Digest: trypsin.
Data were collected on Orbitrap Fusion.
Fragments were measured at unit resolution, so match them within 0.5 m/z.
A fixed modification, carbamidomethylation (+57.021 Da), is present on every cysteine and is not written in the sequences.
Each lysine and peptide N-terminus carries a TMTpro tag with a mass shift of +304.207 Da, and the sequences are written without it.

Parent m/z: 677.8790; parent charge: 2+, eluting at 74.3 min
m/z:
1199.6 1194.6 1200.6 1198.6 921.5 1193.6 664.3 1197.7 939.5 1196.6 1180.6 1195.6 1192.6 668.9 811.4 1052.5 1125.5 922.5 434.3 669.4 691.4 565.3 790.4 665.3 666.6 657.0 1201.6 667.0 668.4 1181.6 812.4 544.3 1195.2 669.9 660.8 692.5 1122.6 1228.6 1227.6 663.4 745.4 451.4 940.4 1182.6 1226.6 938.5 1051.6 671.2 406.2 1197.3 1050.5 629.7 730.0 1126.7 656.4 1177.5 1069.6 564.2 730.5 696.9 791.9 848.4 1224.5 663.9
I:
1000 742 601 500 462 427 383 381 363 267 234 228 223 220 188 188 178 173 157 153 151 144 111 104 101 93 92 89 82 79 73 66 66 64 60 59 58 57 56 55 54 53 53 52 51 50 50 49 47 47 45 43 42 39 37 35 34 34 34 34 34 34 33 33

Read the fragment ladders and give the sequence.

The uncharged mass of the precursor at m/z 677.8790 (2+) is 1353.743 Da.

The y series is read from the C-terminus and starts from water plus a proton (19.018):
y ion 544.3: +525.3 = an open gap
y ion 691.4: +147.1 = F
y ion 790.4: +99.0 = V
y ion 921.5: +131.1 = M
Beyond the last y ion, up to the whole peptide (MH+): 433.3 = E with the terminal +304.21

From the N-terminus, the b series, with one proton (1.007) as its origin:
b1 434.3: +433.3 = E with the terminal +304.21
b2 565.3: +131.0 = M
b3 664.3: +99.0 = V
b4 811.4: +147.1 = F
b5 939.5: +128.1 = Q
b6 1052.5: +113.0 = L/I
b7 1180.6: +128.1 = Q
(MH+ - H2O) less the final b ion: 156.1 = R

The peptide EMVFQLQR is the match, with a theoretical mass of 1353.740 Da. The mass differences alone cannot distinguish L from I.

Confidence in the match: 99%
Fragment matches: 921.5 -> y7, 664.3 -> b3, 939.5 -> b5, 1180.6 -> b7, 668.9 -> prec-18^2, 811.4 -> b4, 1052.5 -> b6, 922.5 -> y7+i, 434.3 -> b1, 691.4 -> y5, 565.3 -> b2, 790.4 -> y6, 665.3 -> b3+i, 1181.6 -> b7+i, 812.4 -> b4+i, 544.3 -> y4, 692.5 -> y5+i, 940.4 -> b5+i, 406.2 -> a1